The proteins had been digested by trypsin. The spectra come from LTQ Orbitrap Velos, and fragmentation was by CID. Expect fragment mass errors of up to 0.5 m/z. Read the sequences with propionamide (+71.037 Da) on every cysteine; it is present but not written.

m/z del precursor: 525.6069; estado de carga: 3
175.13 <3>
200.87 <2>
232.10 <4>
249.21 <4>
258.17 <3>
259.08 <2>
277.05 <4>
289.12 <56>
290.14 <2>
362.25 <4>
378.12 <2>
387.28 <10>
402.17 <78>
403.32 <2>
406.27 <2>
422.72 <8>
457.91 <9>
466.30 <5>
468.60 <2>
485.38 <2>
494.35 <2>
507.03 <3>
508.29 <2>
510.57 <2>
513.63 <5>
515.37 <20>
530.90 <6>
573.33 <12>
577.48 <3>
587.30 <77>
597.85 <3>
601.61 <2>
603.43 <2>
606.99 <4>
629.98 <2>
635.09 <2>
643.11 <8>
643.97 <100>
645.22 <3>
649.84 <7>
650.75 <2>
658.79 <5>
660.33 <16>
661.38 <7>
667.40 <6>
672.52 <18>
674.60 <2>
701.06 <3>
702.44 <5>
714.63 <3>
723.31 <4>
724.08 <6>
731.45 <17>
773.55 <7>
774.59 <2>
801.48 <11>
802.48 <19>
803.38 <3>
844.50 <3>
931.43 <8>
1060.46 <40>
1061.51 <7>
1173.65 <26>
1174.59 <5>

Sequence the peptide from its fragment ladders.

From precursor m/z 525.6069 and charge 3+, the neutral mass comes to 1573.799 Da.

y series | from C-terminus | start H2O + H+ (19.018):
y1 175.13: +156.11 = R
y2 232.10: +56.97 = G
y3 289.12: +57.02 = G
y4 402.17: +113.05 = L/I
y5 515.37: +113.20 = L/I
y7 773.55: +258.18 = perhaps E + E
y8 844.50: +70.95 = A
From the last y ion to the intact peptide (MH+): 730.31 = a gap, left open

Stepping through the b ions from the N-terminus, beginning from a proton (1.007):
b2 277.05: +276.04 = a gap (could be E + F, or E + M(+15.99), or L/I + Y, in either order)
b3 406.27: +129.22 = E
b 731.45: +325.18 = a gap, left open
b 802.48: +71.03 = A
b 931.43: +128.95 = E
b 1060.46: +129.03 = E
b 1173.65: +113.19 = L/I

Putting the steps together: <gap 276.04>E<gap 325.18>AEELLGGR. This is not a full sequence. Any L could be I.

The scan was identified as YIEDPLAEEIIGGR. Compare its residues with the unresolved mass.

276.04 = YI (calculated 276.147)
325.18 = DPL (calculated 325.164)
Total: 1573.799 Da calculated, 1573.799 Da from the precursor.

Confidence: 99%
Fragment annotation: 175.13 y1 | 232.10 y2 | 249.21 a2 | 258.17 y5++ | 277.05 b2 | 289.12 y3 | 387.28 y7++ | 402.17 y4 | 403.32 y4 M+1 | 406.27 b3 | 422.72 y8++ | 466.30 b8++ | 515.37 y5 | 530.90 b9++ | 587.30 b10++ | 643.97 b11++ | 649.84 y12++ | 672.52 b12++ | 701.06 b13++ | 731.45 b6 | 773.55 y7 | 774.59 y7 M+1 | 802.48 b7 | 803.38 b7 M+1 | 844.50 y8 | 931.43 b8 | 1060.46 b9 | 1061.51 b9 M+1 | 1173.65 b10 | 1174.59 b10 M+1